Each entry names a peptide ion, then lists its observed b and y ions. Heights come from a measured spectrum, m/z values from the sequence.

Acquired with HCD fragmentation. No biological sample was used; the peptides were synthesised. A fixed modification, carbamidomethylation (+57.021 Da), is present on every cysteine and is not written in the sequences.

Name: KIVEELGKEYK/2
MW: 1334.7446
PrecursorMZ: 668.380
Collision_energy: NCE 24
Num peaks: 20
147.113 15 y1
242.186 17 b2
310.176 47 y2
341.255 13 b3
439.219 7 y3
470.297 8 b4
547.790 12 y9^2
595.327 13 b10^2
599.340 5 b5
604.332 38 y10^2
624.335 21 y5
712.424 13 b6
737.419 20 y6
866.462 21 y7
897.540 10 b8
995.504 37 y8
1026.583 32 b9
1094.573 100 y9
1189.646 20 b10
1207.657 38 y10

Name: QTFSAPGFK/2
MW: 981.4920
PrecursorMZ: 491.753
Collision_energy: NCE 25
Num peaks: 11
147.113 9 y1
230.114 15 b2
294.181 4 y2
351.203 7 y3
377.200 29 y7^2
427.724 2 y8^2
448.255 100 y4
519.293 42 y5
606.325 77 y6
753.393 60 y7
854.441 10 y8

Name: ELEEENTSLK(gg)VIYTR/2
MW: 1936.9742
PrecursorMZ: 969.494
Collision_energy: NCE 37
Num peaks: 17
175.119 37 y1
243.134 47 b2
276.167 29 y2
372.177 22 b3
439.230 79 y3
501.219 5 b4
552.314 76 y4
630.262 3 b5
651.382 77 y5
893.520 72 y6
1006.604 47 y7
1093.636 100 y8
1194.684 66 y9
1308.727 74 y10
1437.770 45 y11
1566.812 24 y12
1695.855 12 y13

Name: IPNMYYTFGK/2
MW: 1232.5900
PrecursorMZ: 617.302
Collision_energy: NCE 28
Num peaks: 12
147.113 2 y1
204.134 4 y2
211.144 4 b2
325.187 2 b3
351.203 3 y3
452.250 4 y4
560.760 100 y9^2
615.314 8 y5
778.377 11 y6
909.417 11 y7
1023.460 19 y8
1120.513 13 y9

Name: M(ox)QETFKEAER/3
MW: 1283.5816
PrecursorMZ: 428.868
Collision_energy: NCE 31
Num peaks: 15
175.119 30 y1
188.103 1 y3^2
276.101 6 b2
304.162 14 y2
316.672 14 y5^2
375.199 56 y3
390.206 13 y6^2
405.144 4 b3
440.730 20 y7^2
504.241 100 y4
505.251 32 y8^2
569.280 3 y9^2
632.336 35 y5
779.405 10 y6
880.452 5 y7

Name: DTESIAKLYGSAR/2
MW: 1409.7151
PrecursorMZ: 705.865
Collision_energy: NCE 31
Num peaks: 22
175.119 9 y1
217.082 24 b2
346.124 15 b3
390.210 24 y4
397.730 6 y7^2
433.157 33 b4
433.248 6 y8^2
489.790 6 y9^2
533.306 33 y10^2
546.241 6 b5
553.273 48 y5
597.828 18 y11^2
617.278 9 b6
648.351 30 y12^2
666.357 67 y6
794.452 55 y7
858.457 9 b8
865.489 100 y8
978.573 18 y9
1021.520 3 b9
1065.605 21 y10
1194.648 9 y11

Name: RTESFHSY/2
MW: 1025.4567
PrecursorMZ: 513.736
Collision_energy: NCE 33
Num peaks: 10
182.081 45 y1
269.113 17 y2
379.683 39 b6^2
387.199 6 b3
406.172 7 y3
423.199 45 b7^2
474.231 11 b4
621.299 100 b5
758.358 20 b6
845.390 12 b7

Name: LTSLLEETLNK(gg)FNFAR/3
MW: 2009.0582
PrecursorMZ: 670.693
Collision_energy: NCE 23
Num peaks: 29
175.119 2 y1
215.139 30 b2
246.156 2 y2
302.171 2 b3
393.224 3 y3
415.255 7 b4
448.741 3 y6^2
505.762 5 y7^2
507.267 6 y4
528.339 4 b5
562.304 4 y8^2
612.828 5 y9^2
654.336 10 y5
657.382 3 b6
677.349 8 y10^2
678.872 2 b11^2
741.870 26 y11^2
786.424 2 b7
798.412 36 y12^2
809.428 4 b13^2
854.954 13 y13^2
882.962 6 b14^2
887.472 2 b8
896.474 3 y6
898.471 100 y14^2
948.994 23 y15^2
1010.517 4 y7
1123.601 1 y8
1224.648 1 y9

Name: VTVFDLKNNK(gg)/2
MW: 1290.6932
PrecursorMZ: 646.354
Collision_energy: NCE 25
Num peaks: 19
201.123 45 b2
261.156 17 y1
300.192 8 b3
375.199 7 y2
447.260 7 b4
489.242 8 y3
496.762 13 y7^2
546.296 54 y8^2
562.287 8 b5
596.820 22 y9^2
617.337 24 y4
675.371 5 b6
730.421 26 y5
845.448 63 y6
917.509 6 b8
992.516 100 y7
1031.552 14 b9
1091.584 39 y8
1192.632 7 y9

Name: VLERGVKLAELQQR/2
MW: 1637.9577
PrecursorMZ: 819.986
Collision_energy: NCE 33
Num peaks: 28
175.119 100 y1
213.160 28 b2
303.178 16 y2
342.202 12 b3
431.236 12 y3
483.808 4 b9^2
498.303 56 b4
544.320 80 y4
548.330 8 b10^2
555.325 12 b5
649.389 100 y11^2
654.393 24 b6
668.901 12 b12^2
673.363 16 y5
713.910 16 y12^2
732.930 12 b13^2
744.400 48 y6
782.488 24 b7
857.484 52 y7
895.572 12 b8
966.609 20 b9
985.579 44 y8
1084.647 12 y9
1095.652 60 b10
1141.669 84 y10
1208.736 24 b11
1336.795 16 b12
1464.853 32 b13

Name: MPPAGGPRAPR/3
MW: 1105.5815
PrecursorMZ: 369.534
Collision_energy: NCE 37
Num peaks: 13
175.119 19 y1
229.101 2 b2
272.172 7 y2
298.685 2 y5^2
327.196 2 y6^2
343.209 6 y3
355.706 8 y7^2
391.225 23 y8^2
439.751 100 y9^2
488.278 11 y10^2
710.406 3 y7
781.443 4 y8
878.495 4 y9